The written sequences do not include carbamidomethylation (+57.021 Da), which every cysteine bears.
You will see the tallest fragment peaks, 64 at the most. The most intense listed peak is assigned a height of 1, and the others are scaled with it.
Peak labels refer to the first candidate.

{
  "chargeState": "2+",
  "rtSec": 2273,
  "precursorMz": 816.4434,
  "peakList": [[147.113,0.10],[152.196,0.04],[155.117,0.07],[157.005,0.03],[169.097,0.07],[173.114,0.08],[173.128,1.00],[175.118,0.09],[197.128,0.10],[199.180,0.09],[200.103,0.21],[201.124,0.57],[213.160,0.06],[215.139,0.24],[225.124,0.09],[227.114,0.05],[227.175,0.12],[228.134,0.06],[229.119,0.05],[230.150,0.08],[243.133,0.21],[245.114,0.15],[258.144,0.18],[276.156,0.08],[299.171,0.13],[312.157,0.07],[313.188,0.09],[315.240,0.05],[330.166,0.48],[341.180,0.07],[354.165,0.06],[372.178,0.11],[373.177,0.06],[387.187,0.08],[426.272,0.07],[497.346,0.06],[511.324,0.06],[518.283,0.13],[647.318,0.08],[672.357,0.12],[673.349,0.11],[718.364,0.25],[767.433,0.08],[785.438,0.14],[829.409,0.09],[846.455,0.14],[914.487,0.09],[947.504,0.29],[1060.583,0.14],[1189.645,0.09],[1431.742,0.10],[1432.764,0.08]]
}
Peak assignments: y1+ at 147.113 | a2+ at 173.128 | int. IT-H2O at 197.128 | b2+ at 201.124 | int. IT at 215.139 | int. EI-H2O at 225.124 | int. VE at 229.119 | int. TK at 230.150 | int. EI at 243.133 | y2-H2O+ at 258.144 | y2+ at 276.156 | b3-H2O+ at 312.157 | b3+ at 330.166 | int. EIE-H2O at 354.165 | int. EIE at 372.178 | y3-H2O+ at 387.187 | y4+ at 518.283 | y5+ at 647.318 | y6+ at 718.364 | y7+ at 846.455 | y8+ at 947.504 | y9+ at 1060.583 | y10+ at 1189.645 | y12+ at 1431.742
Plausible peptides:
- TVEIEITKAELEEK: 99%
Mods: none
Matched intensity: 66%
Bond coverage: 11 of 13
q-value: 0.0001
Precursor neutral mass: 1630.872 Da
Stretches of unproven order: T1-V2, L11-E12

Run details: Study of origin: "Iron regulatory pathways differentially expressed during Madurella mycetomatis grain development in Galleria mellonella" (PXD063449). The sample was obtained from Madurella mycetomatis. Conditions of this sample: strain: MM55; material: mycelia; treatment: iron limitation; time: 7 days; medium: iron-deplete yeast nitrogen base with glucose and glutamine, pH 6.5; extract: SDS lysate, FASP tryptic digest. Enzyme used for proteolysis: trypsin. Measured on Q Exactive (HCD).